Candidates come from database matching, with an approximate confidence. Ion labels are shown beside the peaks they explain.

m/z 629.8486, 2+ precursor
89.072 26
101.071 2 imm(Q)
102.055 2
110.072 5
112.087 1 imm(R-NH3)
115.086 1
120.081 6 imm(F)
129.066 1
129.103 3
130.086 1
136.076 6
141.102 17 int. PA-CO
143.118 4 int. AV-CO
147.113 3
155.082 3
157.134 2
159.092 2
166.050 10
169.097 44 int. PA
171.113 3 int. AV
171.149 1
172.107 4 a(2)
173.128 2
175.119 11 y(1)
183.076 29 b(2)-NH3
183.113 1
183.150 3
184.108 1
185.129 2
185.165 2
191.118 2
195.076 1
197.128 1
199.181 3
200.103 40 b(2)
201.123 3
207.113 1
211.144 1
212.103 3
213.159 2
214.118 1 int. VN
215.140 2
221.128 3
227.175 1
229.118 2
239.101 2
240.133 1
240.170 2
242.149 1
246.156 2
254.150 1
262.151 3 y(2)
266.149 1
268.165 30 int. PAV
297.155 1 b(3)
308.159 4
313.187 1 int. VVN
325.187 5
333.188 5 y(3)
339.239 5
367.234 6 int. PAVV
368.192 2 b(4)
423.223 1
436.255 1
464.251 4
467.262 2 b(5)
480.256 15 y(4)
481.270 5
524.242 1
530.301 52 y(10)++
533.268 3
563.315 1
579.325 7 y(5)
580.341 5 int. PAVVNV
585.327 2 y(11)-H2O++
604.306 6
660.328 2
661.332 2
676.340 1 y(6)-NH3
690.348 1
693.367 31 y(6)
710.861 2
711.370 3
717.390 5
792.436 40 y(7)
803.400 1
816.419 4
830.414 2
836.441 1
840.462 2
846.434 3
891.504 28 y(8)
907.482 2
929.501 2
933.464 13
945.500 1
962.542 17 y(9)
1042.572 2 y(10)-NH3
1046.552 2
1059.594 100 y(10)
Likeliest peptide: AQPAVVNVFASR
Confidence in the match: 99%
Intensity explained: 72%; Bond coverage: 10 of 11; Measured neutral mass: 1257.683 Da; Stretches of unproven order: A1-Q2

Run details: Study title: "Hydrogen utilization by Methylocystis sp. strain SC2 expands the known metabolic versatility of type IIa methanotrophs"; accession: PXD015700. The sample was taken from Methylocystis hydrogenophila. The sample: strain: SC2; material: cells. Digestion was done with trypsin. Acquisition instrument: Q Exactive.